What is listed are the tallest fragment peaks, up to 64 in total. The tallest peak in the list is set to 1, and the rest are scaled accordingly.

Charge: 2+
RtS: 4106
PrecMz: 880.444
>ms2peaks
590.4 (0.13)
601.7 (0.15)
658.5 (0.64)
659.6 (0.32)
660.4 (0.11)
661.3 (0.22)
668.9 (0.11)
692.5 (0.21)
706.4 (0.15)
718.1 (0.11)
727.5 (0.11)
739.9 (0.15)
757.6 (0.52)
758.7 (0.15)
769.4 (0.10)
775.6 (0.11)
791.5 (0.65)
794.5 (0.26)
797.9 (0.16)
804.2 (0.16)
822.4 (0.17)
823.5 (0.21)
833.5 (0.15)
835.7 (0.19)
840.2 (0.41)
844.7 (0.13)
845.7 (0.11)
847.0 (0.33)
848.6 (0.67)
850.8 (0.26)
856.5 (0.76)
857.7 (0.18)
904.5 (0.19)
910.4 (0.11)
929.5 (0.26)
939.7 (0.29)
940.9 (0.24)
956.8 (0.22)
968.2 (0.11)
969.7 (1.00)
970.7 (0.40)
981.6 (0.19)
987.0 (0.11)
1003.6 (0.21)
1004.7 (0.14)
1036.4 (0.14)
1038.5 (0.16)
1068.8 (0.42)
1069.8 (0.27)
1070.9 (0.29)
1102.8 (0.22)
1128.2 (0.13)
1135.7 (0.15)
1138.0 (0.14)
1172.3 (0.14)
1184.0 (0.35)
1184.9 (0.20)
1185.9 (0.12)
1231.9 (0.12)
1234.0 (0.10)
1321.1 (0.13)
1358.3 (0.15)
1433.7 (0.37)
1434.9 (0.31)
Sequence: M(+15.99)YEHDVIVVGAGGAGLR
Posterior probability: 99%
Modified residues: oxidation on M1
Calculated monoisotopic mass: 1758.8723 Da
Share of listed intensity explained: 41%
Backbone bonds with an ion: 6 of 16
Neutral mass: 1758.873 Da
Ion assignments: 658.5 -> y8; 659.6 -> y8 M+1; 692.5 -> b5; 757.6 -> y9; 758.7 -> y9 M+1; 791.5 -> b6; 856.5 -> y10; 904.5 -> b7; 969.7 -> y11; 970.7 -> y11 M+1; 1003.6 -> b8; 1004.7 -> b8 M+1; 1068.8 -> y12; 1069.8 -> y12 M+1; 1184.0 -> y13; 1184.9 -> y13 M+1

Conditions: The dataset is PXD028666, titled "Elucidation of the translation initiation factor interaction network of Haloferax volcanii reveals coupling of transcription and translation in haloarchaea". organism=Haloferax volcanii. The digestion used trypsin. Spectra were recorded on LTQ Orbitrap Velos using CID fragmentation. The fragment scans are low resolution (about ±0.5 m/z).